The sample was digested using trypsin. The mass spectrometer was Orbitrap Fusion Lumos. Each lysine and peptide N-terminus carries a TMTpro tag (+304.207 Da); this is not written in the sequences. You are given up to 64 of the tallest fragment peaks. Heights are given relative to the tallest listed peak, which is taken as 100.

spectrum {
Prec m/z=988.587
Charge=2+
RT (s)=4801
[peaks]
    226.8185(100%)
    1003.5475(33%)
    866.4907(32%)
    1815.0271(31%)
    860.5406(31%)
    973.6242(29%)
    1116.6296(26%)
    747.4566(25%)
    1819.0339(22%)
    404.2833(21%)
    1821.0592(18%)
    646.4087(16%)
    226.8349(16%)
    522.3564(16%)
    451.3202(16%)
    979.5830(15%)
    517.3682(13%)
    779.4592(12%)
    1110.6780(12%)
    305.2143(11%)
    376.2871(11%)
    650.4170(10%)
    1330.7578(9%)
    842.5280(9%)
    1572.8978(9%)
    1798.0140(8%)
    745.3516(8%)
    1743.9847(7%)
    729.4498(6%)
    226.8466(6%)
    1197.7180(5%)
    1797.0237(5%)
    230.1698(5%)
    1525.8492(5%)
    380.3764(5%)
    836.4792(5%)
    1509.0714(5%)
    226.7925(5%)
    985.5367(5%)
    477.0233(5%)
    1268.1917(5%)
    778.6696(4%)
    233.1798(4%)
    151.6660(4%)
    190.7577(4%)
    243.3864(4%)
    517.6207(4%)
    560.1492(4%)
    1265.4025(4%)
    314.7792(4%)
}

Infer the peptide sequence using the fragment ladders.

The neutral mass of the precursor (m/z 988.587, 2+) is 1975.159 Da.

Reading from the C-terminal end, the y series starts at water plus a proton (19.018):
y1 451.3202: +432.3024 = K(+304.21)
y2 522.3564: +71.0362 = A
y3 650.4170: +128.0606 = Q
y4 779.4592: +129.0422 = E
y5 866.4907: +87.0315 = S
y6 1003.5475: +137.0568 = H
y7 1116.6296: +113.0821 = L/I
y9 1330.7578: +214.1282 = possibly L/I + T
y11 1572.8978: +242.1400 = possibly E + L/I
MH+ exceeds the last y ion by 403.27, corresponding to V with the terminal +304.21

b series, N-terminal residue first, counted from a proton (1.007):
b1 404.2833: +403.2760 = V with the terminal +304.21
b2 517.3682: +113.0849 = L/I
b3 646.4087: +129.0405 = E
b4 747.4566: +101.0479 = T
b5 860.5406: +113.0840 = L/I
b6 973.6242: +113.0836 = L/I
b7 1110.6780: +137.0538 = H
b8 1197.7180: +87.0400 = S
b(n) 1525.8492: +328.1312 = unidentified residues
Step from the final b ion to the whole peptide (MH+ - H2O): 432.31 = K(+304.21)

The matching peptide is VLETILHSEQAK; 1975.160 Da is its calculated mass. These steps cannot tell L from I.

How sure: very strong, 99%
Ions assigned: 1003.5475: y6+, 866.4907: y5+, 860.5406: b5+, 973.6242: b6+, 1116.6296: y7+, 747.4566: b4+, 404.2833: b1+, 646.4087: b3+, 522.3564: y2+, 451.3202: y1+, 979.5830: prec-H2O++, 517.3682: b2+, 779.4592: y4+, 1110.6780: b7+, 305.2143: tag ion, 376.2871: a1+, 650.4170: y3+, 1330.7578: y9+, 842.5280: b5-H2O+, 1572.8978: y11+, 729.4498: b4-H2O+, 1197.7180: b8+, 1525.8492: b11+, 985.5367: y6-H2O+